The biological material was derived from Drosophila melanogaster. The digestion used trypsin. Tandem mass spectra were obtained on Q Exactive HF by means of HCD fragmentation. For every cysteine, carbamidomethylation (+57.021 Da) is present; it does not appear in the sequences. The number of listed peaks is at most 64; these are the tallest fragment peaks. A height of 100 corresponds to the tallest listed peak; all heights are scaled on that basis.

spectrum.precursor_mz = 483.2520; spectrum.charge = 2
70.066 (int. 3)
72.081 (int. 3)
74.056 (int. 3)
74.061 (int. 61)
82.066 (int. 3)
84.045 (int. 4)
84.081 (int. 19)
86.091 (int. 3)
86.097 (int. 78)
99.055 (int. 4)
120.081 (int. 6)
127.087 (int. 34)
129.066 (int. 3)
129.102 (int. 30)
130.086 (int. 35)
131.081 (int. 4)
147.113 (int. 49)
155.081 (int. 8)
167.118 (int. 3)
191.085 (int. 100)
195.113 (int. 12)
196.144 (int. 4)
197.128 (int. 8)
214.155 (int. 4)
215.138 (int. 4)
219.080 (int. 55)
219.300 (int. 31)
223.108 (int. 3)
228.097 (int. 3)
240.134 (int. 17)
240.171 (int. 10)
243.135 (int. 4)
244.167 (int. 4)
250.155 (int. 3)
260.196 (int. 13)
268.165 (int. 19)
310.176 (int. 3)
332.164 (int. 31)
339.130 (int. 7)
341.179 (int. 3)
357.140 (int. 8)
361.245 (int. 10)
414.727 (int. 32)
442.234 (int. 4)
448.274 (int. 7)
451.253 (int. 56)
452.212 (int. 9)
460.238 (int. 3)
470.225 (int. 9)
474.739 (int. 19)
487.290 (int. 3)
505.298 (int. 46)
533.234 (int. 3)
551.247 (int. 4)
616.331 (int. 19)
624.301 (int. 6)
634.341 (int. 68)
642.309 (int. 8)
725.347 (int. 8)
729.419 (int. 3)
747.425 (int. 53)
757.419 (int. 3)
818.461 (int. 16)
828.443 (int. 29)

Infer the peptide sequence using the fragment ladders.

Neutral precursor mass: 964.489 Da, from m/z 483.2520 at charge 2+.

y ions, from the C-terminus, starting at water plus a proton (19.018):
y1 147.113: +128.095 = K
y2 260.196: +113.083 = L/I
y3 361.245: +101.049 = T
y4 448.274: +87.029 = S
y5 505.298: +57.024 = G
y6 634.341: +129.043 = E
y7 747.425: +113.084 = L/I
y8 818.461: +71.036 = A
Final y -> MH+: 147.04 = M(+15.99)

b series from the N-terminal end, starting value H+ (1.007):
b2 219.080: +218.073 = possibly A + M(+15.99), or M + S
b3 332.164: +113.084 = L/I

The peptide matched here is M(+15.99)ALEGSTIK; its mass is calculated as 964.490 Da. The ladders do not distinguish L from I.

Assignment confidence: confident
Annotation:
m/z 147.113: y1+
m/z 260.196: y2+
m/z 361.245: y3+
m/z 448.274: y4+
m/z 505.298: y5+
m/z 634.341: y6+
m/z 747.425: y7+
m/z 818.461: y8+
m/z 219.080: b2+
m/z 332.164: b3+
m/z 129.102: y1-H2O+
m/z 130.086: y1-NH3+
m/z 487.290: y5-H2O+
m/z 616.331: y6-H2O+
m/z 729.419: y7-H2O+
m/z 155.081: b2-CH4SO+
m/z 268.165: b3-CH4SO+
m/z 642.309: b7-CH4SO+
m/z 191.085: a2+
m/z 451.253: parent-CH4SO++
m/z 474.739: parent-NH3++
m/z 197.128: internal TI-H2O
m/z 215.138: internal TI
m/z 243.135: internal LE
m/z 74.061: imm T
m/z 84.045: imm E-H2O
m/z 84.081: imm K-NH3
m/z 86.097: imm L/I